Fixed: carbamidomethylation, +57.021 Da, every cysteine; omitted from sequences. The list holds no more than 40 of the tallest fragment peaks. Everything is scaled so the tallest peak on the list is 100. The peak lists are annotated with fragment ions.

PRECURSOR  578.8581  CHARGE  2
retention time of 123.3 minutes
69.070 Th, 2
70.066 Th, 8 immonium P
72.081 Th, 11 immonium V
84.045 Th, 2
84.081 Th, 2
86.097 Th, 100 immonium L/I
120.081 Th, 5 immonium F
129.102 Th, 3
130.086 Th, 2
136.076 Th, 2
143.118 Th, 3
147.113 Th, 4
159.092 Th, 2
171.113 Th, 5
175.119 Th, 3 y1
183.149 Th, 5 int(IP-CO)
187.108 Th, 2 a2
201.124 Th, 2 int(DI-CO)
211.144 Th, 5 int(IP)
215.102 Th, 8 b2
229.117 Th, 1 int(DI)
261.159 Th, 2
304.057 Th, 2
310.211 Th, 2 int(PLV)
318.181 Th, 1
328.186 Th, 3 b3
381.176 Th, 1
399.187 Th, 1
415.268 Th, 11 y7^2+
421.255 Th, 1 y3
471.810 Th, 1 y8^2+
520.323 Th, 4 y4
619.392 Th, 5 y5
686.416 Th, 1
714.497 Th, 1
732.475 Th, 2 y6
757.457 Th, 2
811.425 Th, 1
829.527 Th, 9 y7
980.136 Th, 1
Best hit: VDIPLVVVFR
Match confidence: 0.99
Modified residues: none
Calculated mass: 1155.7016 Da
Matched intensity: 83%
Bonds covered: 7 of 9
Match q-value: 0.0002
Source protein: DNA-directed RNA polymerase subunit beta (CNAG_01235, J9VNC7)
Residues: 306-315
Organism: Cryptococcus neoformans
Observed mass: 1155.702 Da
Order not fixed by the main ion series: V1-D2, V8-F9

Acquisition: Sampled organism(s): Cryptococcus neoformans VNI. Experimental condition: strain: clinical isolate 2807 (VNI); material: cytoplasmic protein extract of yeast cells; medium: minimal medium. The peptides result from digestion with trypsin. The instrument used was Q Exactive HF.